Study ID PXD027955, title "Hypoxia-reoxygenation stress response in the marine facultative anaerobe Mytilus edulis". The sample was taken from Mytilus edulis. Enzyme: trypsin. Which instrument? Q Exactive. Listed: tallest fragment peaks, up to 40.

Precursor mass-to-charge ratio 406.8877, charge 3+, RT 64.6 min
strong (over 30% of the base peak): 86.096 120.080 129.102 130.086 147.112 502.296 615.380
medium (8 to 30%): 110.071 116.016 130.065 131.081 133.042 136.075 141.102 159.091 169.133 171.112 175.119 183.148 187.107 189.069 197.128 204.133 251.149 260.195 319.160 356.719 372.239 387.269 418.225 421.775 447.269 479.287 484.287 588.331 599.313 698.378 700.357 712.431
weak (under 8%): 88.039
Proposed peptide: C[Carbamidomethyl]TDVIRDVIK
Confidence: 0.99
Other possibilities: none
PTMs: carbamidomethylation on C1
Calculated mass: 1217.6438 Da
Mass error: -2.1 ppm
Cleavages seen: 5 of 9
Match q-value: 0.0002
Observed mass: 1217.641 Da
Residues whose order the peaks leave open: C1-T2, I5-V8
Annotation:
86.096: Imm-L/I
88.039: Imm-D
129.102: y1-H2O
130.086: y1-NH3
133.042: a1
147.112: y1
260.195: y2
372.239: y6²⁺
421.775: y7²⁺
479.287: y8²⁺
484.287: int(DVIR)